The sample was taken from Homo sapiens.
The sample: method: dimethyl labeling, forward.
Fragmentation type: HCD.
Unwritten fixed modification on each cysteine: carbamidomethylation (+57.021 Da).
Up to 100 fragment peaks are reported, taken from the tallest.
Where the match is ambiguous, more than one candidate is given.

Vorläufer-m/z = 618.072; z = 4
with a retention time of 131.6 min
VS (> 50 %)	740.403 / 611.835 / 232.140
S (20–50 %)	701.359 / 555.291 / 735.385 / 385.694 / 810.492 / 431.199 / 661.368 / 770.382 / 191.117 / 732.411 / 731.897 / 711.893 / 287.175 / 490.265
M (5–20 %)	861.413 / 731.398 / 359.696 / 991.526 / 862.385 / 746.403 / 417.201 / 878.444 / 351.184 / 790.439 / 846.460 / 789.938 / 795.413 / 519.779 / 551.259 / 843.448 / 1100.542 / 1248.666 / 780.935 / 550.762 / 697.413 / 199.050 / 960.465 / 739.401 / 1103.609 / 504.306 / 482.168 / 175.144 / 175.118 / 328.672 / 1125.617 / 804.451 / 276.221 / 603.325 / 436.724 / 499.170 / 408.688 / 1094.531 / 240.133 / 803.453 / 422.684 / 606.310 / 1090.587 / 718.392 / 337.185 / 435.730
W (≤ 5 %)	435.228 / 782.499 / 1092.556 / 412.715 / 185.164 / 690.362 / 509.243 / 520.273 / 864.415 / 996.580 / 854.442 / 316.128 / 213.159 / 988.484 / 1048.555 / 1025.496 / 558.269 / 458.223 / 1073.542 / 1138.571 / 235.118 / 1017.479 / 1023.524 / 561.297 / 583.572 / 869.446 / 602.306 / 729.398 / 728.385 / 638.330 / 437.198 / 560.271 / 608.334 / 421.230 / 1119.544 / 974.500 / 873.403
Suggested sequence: KFKDPN[Deamidated]CVGTVLASRPHTLDGR
Reliability: 0.85
Lower-ranked matches: KFKDPNCVGTVLASRPHTLDGR as its M+1 isotope (0.10)
The 1 Da shift has two readings: isotope or deamidation.
Elemental formula: C106H173N33O33S
Taxon: Homo sapiens
Residues the ladder does not order: K1-C7, S14-R15, P16-H17, T18-D20
Assigned peaks for the first candidate: 740.403 -> y14++, 611.835 -> y11++, 232.140 -> y2, 555.291 -> y10++, 661.368 -> y12++, 731.897 -> y14-H2O++ isotope, 711.893 -> y13++, 731.398 -> y14-H2O++, 790.439 -> y15++ isotope, 789.938 -> y15++, 795.413 -> y7, 519.779 -> y9++, 780.935 -> y15-H2O++, 175.118 -> y1, 603.325 -> y11-NH3++, 1092.556 -> y10-NH3, 561.297 -> y5, 437.198 -> b7-H2O++